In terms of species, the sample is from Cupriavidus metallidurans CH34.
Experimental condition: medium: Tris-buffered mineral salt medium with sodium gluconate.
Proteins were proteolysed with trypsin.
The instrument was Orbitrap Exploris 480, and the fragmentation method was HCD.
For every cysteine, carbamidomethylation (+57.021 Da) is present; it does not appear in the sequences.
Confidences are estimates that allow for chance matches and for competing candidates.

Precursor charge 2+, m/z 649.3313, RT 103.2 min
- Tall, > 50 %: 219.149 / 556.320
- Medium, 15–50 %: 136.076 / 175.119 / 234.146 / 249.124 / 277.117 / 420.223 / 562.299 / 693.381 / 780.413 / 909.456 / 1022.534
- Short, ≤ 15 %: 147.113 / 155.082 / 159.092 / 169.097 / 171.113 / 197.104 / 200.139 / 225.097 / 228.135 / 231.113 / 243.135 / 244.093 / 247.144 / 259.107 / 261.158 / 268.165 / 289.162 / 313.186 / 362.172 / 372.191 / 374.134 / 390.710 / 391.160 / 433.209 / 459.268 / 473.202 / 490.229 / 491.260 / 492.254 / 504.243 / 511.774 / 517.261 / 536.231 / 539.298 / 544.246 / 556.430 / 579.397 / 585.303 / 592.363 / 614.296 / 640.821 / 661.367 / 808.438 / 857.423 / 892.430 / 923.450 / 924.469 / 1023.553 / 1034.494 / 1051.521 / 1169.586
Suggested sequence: FVQDFVAAWSK (99%)
Elemental formula: C63H88N14O16; Monoisotopic mass: 1296.6503 Da; Bonds covered: 8 of 10; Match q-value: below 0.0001; From protein: Catalase-peroxidase (katG, Q1LC96); Residues: 706-716; Protein's organism: Cupriavidus metallidurans; Neutral mass: 1296.648 Da
Fragment assignments: 147.113 = y1+, 159.092 = imm(W), 219.149 = a2+, 234.146 = y2+, 247.144 = b2+, 362.172 = internal DFV, 391.160 = internal QDF, 420.223 = y3+, 433.209 = internal DFVA, 473.202 = b4-NH3+, 490.229 = b4+, 491.260 = y4+, 517.261 = y9-H2O++, 562.299 = y5+, 640.821 = parent-NH3++, 661.367 = y6+, 808.438 = y7+, 1034.494 = y9-NH3+, 1051.521 = y9+